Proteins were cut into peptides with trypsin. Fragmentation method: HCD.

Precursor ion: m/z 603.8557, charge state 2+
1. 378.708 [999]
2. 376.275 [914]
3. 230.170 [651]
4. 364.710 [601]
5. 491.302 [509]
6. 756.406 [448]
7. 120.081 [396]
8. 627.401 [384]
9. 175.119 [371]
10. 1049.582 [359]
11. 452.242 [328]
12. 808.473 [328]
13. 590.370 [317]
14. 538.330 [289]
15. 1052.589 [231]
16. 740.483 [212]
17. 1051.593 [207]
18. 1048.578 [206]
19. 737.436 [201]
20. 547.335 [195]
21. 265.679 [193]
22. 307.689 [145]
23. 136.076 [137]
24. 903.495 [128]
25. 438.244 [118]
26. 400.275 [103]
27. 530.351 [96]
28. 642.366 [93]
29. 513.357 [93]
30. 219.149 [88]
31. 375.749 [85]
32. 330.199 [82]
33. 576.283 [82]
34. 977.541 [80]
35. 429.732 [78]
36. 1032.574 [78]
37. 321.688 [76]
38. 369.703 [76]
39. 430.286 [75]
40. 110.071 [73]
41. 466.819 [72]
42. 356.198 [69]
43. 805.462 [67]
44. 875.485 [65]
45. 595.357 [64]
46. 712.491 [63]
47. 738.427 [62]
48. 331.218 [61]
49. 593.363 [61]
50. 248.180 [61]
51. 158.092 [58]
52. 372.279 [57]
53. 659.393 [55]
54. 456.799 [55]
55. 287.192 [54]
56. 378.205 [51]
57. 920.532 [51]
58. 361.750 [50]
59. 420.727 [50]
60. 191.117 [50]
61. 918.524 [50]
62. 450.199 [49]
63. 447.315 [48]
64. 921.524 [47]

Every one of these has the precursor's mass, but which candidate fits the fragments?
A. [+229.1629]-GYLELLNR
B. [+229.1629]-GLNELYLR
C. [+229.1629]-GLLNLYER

Option C.

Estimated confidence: secure, 98%
Assignments: imm. Y (136.076), y1-NH3 (158.092), y1 (175.119), cleaved tag (230.170), b1 (287.192), a2 (372.279), b2 (400.275), y3-NH3 (450.199), y7-NH3++ (452.242), b3 (513.357), b4 (627.401), a5 (712.491), b5 (740.483), y7-NH3 (903.495), y7 (920.532), b7 (1032.574)